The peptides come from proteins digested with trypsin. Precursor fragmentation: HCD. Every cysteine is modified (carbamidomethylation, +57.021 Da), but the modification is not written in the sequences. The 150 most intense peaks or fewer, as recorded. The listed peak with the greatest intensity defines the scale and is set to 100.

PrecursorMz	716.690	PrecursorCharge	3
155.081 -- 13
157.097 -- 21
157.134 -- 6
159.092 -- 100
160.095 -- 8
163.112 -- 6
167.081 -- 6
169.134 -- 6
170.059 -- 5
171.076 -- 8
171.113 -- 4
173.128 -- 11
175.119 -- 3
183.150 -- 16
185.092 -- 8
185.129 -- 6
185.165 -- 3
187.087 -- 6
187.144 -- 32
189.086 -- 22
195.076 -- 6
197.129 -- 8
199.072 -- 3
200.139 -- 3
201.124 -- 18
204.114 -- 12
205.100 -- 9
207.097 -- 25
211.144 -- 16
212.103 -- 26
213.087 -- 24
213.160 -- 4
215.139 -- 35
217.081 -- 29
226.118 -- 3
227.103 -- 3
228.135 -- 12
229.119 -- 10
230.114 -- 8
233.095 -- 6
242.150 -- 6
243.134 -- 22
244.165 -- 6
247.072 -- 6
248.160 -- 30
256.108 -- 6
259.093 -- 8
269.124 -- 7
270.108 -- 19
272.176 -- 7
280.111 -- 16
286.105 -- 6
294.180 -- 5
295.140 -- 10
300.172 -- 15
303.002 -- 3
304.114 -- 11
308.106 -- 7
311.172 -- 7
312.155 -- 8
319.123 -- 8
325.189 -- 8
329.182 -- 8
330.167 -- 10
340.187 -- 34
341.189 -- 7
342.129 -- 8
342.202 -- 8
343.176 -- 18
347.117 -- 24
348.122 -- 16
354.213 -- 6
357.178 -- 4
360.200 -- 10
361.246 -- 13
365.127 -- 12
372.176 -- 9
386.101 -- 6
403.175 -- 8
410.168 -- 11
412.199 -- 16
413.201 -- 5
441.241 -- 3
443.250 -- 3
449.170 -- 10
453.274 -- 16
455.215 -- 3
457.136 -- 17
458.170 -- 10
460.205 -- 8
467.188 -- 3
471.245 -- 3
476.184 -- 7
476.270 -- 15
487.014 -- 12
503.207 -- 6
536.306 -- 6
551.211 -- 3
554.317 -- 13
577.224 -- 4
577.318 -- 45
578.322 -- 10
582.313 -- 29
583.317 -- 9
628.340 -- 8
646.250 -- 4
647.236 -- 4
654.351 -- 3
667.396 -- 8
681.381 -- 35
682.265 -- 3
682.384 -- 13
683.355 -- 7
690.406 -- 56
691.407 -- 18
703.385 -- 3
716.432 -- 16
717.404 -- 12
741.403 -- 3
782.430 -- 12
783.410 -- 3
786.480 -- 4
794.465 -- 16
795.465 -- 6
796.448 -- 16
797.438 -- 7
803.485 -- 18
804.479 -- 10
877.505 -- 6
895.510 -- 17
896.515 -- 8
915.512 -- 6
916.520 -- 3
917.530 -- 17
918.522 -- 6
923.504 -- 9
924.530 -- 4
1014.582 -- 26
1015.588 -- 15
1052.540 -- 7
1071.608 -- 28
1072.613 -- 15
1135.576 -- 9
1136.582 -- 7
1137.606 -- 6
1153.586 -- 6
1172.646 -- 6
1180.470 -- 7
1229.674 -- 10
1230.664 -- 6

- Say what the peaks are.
  b1: 157.097
W immonium: 159.092
W immonium isotope: 160.095
y2: 248.160
internal-GPN: 269.124
internal-GPD: 270.108
internal-LTD-H2O: 312.155
internal-PNI: 325.189
internal-LTD: 330.167
b2: 343.176
y3: 361.246
internal-CFG: 365.127
internal-ILTD: 443.250
y4: 476.270
b3: 503.207
y10++: 536.306
y5: 577.318
y5 isotope: 578.322
y6: 690.406
y6 isotope: 691.407
y7: 803.485
y8: 917.530
y9: 1014.582
y9 isotope: 1015.588
y10: 1071.608
y10 isotope: 1072.613
y11: 1172.646
y12: 1229.674

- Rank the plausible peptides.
  [+43.0058]-IWCFGPDGTGPNILTDITK
ID confidence: 0.99

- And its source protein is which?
  Elongation factor 2 (EEF2, P13639), residues 649 to 667.

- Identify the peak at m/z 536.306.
  The ion at m/z 536.306 is y10++, corresponding to the last 10 residues (GPNILTDITK), charge 2+.